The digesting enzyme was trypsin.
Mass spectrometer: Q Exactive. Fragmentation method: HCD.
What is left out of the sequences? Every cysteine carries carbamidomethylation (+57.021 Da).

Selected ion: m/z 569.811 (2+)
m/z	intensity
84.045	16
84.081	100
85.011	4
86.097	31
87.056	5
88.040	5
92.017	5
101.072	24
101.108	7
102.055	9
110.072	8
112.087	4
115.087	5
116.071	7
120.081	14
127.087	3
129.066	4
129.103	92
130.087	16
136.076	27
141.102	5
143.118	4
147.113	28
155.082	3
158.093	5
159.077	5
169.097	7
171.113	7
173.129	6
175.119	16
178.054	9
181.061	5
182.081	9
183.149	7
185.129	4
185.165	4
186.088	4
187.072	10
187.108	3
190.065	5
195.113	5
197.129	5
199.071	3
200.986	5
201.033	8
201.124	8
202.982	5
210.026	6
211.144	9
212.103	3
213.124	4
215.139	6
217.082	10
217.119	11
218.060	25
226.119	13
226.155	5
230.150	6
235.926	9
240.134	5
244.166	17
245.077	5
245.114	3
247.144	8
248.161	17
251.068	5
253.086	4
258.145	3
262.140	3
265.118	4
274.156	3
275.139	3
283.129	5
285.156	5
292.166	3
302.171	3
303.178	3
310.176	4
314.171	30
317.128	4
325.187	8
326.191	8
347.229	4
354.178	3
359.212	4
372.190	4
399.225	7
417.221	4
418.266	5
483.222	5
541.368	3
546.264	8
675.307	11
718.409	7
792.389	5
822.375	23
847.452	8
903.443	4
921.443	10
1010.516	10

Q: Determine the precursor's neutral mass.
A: 1137.607 Da, obtained as 2 × (m/z − 1.00728).

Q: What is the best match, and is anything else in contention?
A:
  KYESVNAVTK (near certain, 99%)

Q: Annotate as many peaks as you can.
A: {"y1": 147.113, "y2": 248.161, "y3": 347.229, "y4": 418.266, "y7": 718.409, "y8": 847.452, "y9": 1010.516, "b2": 292.166, "b7": 792.389, "y1-H2O": 129.103, "y1-NH3": 130.087, "y2-H2O": 230.150, "y5-NH3++": 258.145, "b2-H2O": 274.156, "b2-NH3": 275.139, "a1": 101.108, "immonium E-H2O": 84.045, "immonium K-NH3": 84.081, "immonium N": 87.056, "immonium E": 102.055, "immonium Y": 136.076}